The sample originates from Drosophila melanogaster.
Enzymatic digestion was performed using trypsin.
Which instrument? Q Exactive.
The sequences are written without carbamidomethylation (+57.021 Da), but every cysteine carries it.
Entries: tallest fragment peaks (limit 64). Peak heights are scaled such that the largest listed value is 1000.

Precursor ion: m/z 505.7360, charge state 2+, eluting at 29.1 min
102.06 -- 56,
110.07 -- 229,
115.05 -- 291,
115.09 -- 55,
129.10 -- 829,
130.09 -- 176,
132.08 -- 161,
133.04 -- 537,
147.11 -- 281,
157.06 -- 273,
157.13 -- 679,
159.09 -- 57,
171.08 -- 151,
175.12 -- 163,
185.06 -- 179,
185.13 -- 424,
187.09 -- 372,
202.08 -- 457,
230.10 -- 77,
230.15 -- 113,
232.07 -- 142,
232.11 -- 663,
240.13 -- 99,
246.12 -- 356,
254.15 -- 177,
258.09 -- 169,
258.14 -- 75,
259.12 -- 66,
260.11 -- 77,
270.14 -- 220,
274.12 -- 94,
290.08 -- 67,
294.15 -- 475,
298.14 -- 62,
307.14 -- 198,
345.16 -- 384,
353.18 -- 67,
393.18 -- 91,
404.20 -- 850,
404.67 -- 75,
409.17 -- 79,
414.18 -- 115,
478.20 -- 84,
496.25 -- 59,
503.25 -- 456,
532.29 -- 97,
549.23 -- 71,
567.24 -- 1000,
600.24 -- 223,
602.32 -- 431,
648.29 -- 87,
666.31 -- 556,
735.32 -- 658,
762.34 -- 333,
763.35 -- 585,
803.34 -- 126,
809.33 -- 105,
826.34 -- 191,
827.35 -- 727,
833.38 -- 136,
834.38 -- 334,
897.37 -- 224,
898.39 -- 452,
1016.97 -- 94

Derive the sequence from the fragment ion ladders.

The precursor ion (m/z 505.7360, charge 2+) has a neutral mass of 1009.457 Da.

In the y series, reading runs from the C-terminus and begins at water plus a proton (19.018):
y1 147.11: +128.09 = K
y2 294.15: +147.04 = M(+15.99)
y3 409.17: +115.02 = D
y5 567.24: +158.07 = a gap consistent with A + S, or G + T
y6 666.31: +99.07 = V
y7 826.34: +160.03 = C(+57.02)
y8 897.37: +71.03 = A
Subtracting the last y ion from MH+: 113.09 = L/I

Start at 1.007 (a proton) and follow the b series from the N-terminus:
b2 185.13: +184.12 = a gap consistent with A + L/I
b3 345.16: +160.03 = C(+57.02)

Result: LACV[158.07]DM[+15.9949]K, incomplete where a mass is shown. Read L as L or I.

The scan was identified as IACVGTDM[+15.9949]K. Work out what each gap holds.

- GT: calculated 158.069, observed 158.07
Its calculated mass is 1009.457 Da, and the precursor gives 1009.457.

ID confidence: very strong
Annotated peaks: y_1-H2O at 129.10; y_1-NH3 at 130.09; imm. C(cam) at 133.04; y_1 at 147.11; a_2 at 157.13; b_2 at 185.13; y_2-CH4SO at 230.15; int. VGT-H2O at 240.13; int. VGT at 258.14; y_2 at 294.15; b_3 at 345.16; y_7-H2O²⁺ at 404.67; y_3 at 409.17; y_5-CH4SO at 503.25; y_5-H2O at 549.23; y_5 at 567.24; y_6-CH4SO at 602.32; y_6 at 666.31; y_7-CH4SO at 762.34; y_7-NH3 at 809.33; y_7 at 826.34; y_8-CH4SO at 833.38; y_8 at 897.37